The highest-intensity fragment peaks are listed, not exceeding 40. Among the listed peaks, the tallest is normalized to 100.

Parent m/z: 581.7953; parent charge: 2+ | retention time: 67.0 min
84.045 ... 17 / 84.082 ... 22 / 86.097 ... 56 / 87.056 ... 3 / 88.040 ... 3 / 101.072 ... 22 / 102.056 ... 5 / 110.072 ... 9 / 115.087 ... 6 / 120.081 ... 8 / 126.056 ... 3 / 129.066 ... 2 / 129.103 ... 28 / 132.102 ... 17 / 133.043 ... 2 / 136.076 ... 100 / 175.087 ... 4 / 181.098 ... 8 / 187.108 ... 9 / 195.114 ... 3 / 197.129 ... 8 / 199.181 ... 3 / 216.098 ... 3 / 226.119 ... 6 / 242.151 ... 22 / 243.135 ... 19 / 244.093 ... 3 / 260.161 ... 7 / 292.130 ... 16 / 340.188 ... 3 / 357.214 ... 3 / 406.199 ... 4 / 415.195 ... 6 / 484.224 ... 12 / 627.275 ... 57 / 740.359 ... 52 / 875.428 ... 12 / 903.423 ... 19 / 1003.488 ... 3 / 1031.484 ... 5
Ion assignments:
132.102: y1 +I
260.161: y2 +Q
415.195: b3 +REE
627.275: b5 +PD
740.359: b6 +I
903.423: b7 +Y
1031.484: b8 +Q
242.151: y2-H2O
243.135: y2-NH3
406.199: y3-NH3
875.428: a7
1003.488: a8
292.130: int. YQ
84.045: Imm-E-H2O
86.097: Imm-L/I
88.040: Imm-D
101.072: Imm-Q
102.056: Imm-E
136.076: Imm-Y
Peptide call: REEPDIYQI (near certain)
Mods: none
Monoisotopic mass: 1161.5666 Da
Share of listed intensity explained: 75%
Bond coverage: 5 of 8
Protein's organism: Homo sapiens
Measured neutral mass: 1161.576 Da

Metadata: Taxon: Homo sapiens. The sample: strain: HAP1; material: cultured cells; extract: HLA class I immunopeptides (W6/32 immunoprecipitation). Data were acquired on peptides that had not been treated with a protease. How were the spectra acquired? On Q Exactive HF, using HCD.